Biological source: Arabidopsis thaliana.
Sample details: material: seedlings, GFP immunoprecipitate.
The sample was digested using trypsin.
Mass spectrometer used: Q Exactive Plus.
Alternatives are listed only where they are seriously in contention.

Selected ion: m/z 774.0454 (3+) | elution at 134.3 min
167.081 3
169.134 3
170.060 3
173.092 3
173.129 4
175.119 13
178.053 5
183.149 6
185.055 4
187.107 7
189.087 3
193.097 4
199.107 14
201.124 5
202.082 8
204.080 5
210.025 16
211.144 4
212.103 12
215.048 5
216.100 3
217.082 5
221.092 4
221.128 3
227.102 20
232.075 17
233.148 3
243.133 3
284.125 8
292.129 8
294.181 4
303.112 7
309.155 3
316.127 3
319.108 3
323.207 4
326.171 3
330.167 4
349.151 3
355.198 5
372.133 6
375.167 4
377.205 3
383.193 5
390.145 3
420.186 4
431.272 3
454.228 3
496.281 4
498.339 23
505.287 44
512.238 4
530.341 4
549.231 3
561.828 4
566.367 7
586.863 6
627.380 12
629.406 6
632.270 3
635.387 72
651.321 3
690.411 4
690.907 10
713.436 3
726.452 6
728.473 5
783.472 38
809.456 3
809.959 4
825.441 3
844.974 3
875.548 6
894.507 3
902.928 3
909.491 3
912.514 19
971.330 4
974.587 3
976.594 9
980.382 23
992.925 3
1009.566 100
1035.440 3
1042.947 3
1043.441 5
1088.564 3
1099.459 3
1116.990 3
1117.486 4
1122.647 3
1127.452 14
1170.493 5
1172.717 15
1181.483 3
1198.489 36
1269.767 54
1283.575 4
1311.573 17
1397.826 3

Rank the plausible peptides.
{"KVYDDEDDFALPEGVEPLLR": 0.90}

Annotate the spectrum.
1009.566 [y9]; 505.287 [y9²⁺]; 783.472 [y7]; 1198.489 [b10]; 498.339 [y4]; 980.382 [b8]; 227.102 [internal PE]; 912.514 [y8]; 1311.573 [b11]; 199.107 [internal PE-CO]; 1127.452 [b9]; 175.119 [y1]; 627.380 [y5]; 284.125 [internal PEG]; 726.452 [y6]; 383.193 [internal PEGV]; 1170.493 [a10]; 496.281 [y9-H2O²⁺]; 211.144 [b2-NH3]; 561.828 [y10²⁺]; 512.238 [internal PEGVE]; 1283.575 [a11]; 1122.647 [y10]; 1099.459 [a9]; 894.507 [y8-H2O]; 326.171 [internal VEP]
Likely co-fragmented peptide: AC[Carbamidomethyl]ASLEAGYQPPVTFVVVQKR [z=3] - 232.075 [b2]; 303.112 [b3]; 390.145 [b4]; 431.272 [y3]; 530.341 [y4]; 629.406 [y5]; 632.270 [b6]; 728.473 [y6]; 875.548 [y7]; 976.594 [y8]; 1172.717 [y10]; 1269.767 [y11]; 1397.826 [y12]